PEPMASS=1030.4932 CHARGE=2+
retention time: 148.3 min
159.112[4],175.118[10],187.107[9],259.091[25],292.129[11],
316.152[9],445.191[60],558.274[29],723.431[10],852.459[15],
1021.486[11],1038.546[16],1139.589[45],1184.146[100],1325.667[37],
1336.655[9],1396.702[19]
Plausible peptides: {"YQQNEAWTWEHQALVR picked at isotope +1": "85%", "YQENEAWTWEHQALVR": "5%"}
More than one sequence is compatible with the scan.
Chemical formula: C93H131N27O27
Calculated monoisotopic mass: 2057.9708 Da
Matched intensity: 41%
Precursor neutral mass: 2058.972 Da (M+1 peak)
Order taken from the database: Y1-Q2, Q3-E5, H11-V15
Peak labels (best match):
* 175.118 = y1
* 723.431 = y6
* 852.459 = y7
* 1038.546 = y8
* 1139.589 = y9
* 1325.667 = y10
* 1396.702 = y11
* 292.129 = b2
* 1021.486 = precursor-NH3++

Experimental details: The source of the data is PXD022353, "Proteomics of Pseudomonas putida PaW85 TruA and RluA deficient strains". Taxon: Pseudomonas putida KT2440. The study asks how loss of the tRNA pseudouridine synthases TruA or RluA changes the proteome of Pseudomonas putida, in relation to an elevated mutation frequency. Wild-type, truA deletion and rluA deletion strains were grown in three independent cultures each to mid-log phase and compared by label-free whole-cell proteomics. Conditions of this sample: strain: PaW85 (KT2440 isogenic); material: whole cells; genotype: wild type; medium: M9 glucose + casamino acids; time: mid-log phase. Proteolytic enzyme: trypsin. Spectrometer: LTQ Orbitrap XL.